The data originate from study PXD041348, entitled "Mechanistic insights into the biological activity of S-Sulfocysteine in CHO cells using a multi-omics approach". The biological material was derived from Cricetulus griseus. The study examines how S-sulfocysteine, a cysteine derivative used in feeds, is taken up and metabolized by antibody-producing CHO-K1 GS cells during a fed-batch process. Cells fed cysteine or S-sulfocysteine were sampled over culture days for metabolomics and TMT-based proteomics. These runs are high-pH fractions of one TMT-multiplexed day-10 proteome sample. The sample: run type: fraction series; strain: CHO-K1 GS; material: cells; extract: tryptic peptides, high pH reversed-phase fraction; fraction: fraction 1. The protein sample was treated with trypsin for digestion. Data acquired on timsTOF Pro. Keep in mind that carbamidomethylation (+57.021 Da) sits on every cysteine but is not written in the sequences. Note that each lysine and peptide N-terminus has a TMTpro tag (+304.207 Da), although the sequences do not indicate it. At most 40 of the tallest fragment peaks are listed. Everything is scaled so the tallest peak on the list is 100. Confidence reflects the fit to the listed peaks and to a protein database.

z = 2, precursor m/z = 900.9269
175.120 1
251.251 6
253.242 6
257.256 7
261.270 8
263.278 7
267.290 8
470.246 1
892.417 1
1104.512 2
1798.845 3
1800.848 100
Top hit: NYDGECTVAPTNR (possible)
Measured neutral mass: 1799.839 Da
Peak assignments: prec 1800.848; y10 1104.512; y1 175.120; prec-NH3++ 892.417